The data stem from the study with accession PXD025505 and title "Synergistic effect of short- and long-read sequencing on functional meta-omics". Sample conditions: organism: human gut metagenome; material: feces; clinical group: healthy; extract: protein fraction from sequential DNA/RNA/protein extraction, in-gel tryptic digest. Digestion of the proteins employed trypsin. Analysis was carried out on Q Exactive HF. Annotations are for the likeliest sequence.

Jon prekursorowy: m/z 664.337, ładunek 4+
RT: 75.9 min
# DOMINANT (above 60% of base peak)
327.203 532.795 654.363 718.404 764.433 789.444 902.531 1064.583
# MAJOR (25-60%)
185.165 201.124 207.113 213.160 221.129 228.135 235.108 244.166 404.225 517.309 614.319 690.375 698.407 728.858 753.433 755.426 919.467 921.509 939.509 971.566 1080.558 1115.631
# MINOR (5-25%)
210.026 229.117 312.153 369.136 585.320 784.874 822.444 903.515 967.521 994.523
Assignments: internal VI-CO = 185.17; internal VI = 213.16; internal PDV = 312.15; y4 = 404.23; y5 = 517.31; y10^2 = 532.80; b5 = 585.32; y11^2 = 614.32; y6 = 654.36; b6 = 698.41; y14^2 = 728.86; y7 = 753.43; b7 = 755.43; b9-H2O = 921.51; b9 = 939.51; y9 = 967.52; y10 = 1064.58
Peptide: KLEDVIGPSMQGGDYPDVVHLATGR
Reliability: confident
Alternative assignments: none
Mods: none
Elemental formula: C115H184N32O38S
Calculated monoisotopic mass: 2653.3170 Da
Measured neutral mass: 2653.319 Da